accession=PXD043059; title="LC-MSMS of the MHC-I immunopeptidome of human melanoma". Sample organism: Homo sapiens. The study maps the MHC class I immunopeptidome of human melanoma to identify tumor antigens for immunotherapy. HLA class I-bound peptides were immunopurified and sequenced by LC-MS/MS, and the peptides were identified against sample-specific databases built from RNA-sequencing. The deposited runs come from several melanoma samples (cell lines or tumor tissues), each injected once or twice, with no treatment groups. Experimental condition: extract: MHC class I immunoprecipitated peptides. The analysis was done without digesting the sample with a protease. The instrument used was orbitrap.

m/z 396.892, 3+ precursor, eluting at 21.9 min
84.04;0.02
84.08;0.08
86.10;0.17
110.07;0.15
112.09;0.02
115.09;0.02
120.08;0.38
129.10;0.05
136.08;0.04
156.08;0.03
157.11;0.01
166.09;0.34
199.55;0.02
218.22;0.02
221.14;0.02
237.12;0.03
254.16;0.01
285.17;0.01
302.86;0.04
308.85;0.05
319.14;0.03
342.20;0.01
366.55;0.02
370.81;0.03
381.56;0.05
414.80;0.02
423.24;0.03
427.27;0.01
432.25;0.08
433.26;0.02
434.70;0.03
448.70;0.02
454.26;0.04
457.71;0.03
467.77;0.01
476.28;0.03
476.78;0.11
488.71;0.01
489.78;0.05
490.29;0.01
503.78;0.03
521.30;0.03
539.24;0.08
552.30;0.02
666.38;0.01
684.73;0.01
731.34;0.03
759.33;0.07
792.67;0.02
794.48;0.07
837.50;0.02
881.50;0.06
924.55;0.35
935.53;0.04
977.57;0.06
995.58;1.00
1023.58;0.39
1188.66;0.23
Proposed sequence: RQRQPKSAAF
Certainty: 99%
PTMs: none
Formula: C51H85N19O14
Calculated mass: 1187.6523 Da
Explained intensity: 63%
Backbone bonds with an ion: 7 of 9
Protein match: Beta-glucuronidase (GUSB, P08236)
Position in protein: 611-620
Organism: Homo sapiens
Neutral mass: 1187.654 Da
Stretches of unproven order: R1-Q2, Q4-P5
Assigned peaks:
m/z 84.04: imm(Q-NH3)
m/z 84.08: imm(K-NH3)
m/z 112.09: imm(R-NH3)
m/z 120.08: imm(F)
m/z 166.09: y1
m/z 221.14: b3++
m/z 237.12: y2
m/z 285.17: b2
m/z 432.25: b7-H2O++
m/z 467.77: b8-H2O++
m/z 476.78: b8++
m/z 503.78: b9-NH3++
m/z 552.30: b4-NH3
m/z 666.38: b5
m/z 794.48: b6
m/z 881.50: b7
m/z 935.53: b8-NH3
m/z 995.58: a9
m/z 1023.58: b9
m/z 1188.66: precursor